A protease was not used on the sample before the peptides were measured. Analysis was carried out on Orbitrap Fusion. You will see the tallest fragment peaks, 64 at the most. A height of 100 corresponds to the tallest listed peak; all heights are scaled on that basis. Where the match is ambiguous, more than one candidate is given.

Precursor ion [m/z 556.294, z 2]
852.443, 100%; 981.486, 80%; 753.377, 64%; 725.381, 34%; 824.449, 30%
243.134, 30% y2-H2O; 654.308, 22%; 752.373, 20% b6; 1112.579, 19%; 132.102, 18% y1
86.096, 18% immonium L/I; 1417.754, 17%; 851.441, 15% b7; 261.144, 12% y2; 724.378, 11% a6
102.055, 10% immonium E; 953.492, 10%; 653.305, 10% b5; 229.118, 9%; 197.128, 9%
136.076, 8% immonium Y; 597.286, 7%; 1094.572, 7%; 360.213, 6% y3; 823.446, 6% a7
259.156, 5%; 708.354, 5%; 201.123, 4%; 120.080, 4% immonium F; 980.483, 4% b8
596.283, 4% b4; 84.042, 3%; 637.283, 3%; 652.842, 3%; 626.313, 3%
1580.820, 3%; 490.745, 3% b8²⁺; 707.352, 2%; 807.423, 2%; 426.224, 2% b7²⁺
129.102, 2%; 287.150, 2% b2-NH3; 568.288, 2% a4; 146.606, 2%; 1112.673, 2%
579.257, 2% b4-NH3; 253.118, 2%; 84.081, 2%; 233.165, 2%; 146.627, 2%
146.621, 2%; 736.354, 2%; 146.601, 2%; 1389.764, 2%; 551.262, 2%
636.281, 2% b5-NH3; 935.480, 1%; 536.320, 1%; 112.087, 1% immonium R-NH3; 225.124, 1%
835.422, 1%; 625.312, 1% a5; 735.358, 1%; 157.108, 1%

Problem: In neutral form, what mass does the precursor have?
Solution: The m/z less the proton mass (1.00728), all multiplied by 2, is 1110.573 Da.

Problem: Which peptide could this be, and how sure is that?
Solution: RFYEGVVEL
Posterior probability: 0.99

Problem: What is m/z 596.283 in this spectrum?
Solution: Peak at m/z 596.283, assigned b4: the first 4 residues (RFYE), charge 1+.

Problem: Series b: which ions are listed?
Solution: b4, b5, b6, b7 and b8.